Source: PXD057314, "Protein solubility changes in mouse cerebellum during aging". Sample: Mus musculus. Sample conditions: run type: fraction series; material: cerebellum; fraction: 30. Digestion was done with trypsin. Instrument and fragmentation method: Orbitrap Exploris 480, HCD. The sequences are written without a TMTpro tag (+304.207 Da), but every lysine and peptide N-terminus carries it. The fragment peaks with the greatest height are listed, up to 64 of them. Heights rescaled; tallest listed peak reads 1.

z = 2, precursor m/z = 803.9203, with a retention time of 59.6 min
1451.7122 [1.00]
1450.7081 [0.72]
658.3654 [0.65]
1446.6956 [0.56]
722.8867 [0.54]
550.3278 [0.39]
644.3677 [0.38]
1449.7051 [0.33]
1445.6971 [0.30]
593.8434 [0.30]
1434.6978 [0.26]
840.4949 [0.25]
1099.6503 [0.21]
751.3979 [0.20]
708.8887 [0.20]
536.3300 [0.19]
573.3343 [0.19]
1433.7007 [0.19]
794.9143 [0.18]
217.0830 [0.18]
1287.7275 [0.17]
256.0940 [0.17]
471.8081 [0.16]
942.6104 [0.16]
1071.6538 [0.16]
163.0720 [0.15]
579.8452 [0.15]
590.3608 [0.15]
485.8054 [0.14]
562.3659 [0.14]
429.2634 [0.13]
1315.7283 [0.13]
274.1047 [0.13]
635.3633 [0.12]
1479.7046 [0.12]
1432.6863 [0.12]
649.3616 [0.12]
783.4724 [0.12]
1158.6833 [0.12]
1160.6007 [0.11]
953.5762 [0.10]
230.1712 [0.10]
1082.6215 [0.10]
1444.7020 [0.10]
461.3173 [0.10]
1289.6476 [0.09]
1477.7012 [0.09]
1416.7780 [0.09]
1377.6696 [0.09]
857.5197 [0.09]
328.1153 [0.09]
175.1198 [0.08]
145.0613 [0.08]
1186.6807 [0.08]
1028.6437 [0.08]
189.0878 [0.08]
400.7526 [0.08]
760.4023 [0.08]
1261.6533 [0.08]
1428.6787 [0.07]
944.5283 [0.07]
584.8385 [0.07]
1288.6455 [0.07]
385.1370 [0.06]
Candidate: REPLGLESEEGS - 0.99
Precursor mass error: +5.6 ppm
Share of listed intensity explained: 42%
Bonds covered: 9 of 11
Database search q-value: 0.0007
Protein's organism: Mus musculus
Neutral mass: 1605.826 Da
Marked peaks:
163.0720 y2
461.3173 b1
590.3608 b2
857.5197 b5
485.8054 b6^2
1099.6503 b7
550.3278 b7^2
1186.6807 b8
593.8434 b8^2
1315.7283 b9
658.3654 b9^2
722.8867 b10^2
751.3979 b11^2
145.0613 y2-H2O
274.1047 y3-H2O
573.3343 b2-NH3
783.4724 b4-NH3
840.4949 b5-NH3
953.5762 b6-NH3
1082.6215 b7-NH3
584.8385 b8-H2O^2
649.3616 b9-H2O^2
562.3659 a2
1071.6538 a7
1158.6833 a8
1287.7275 a9
794.9143 precursor-H2O^2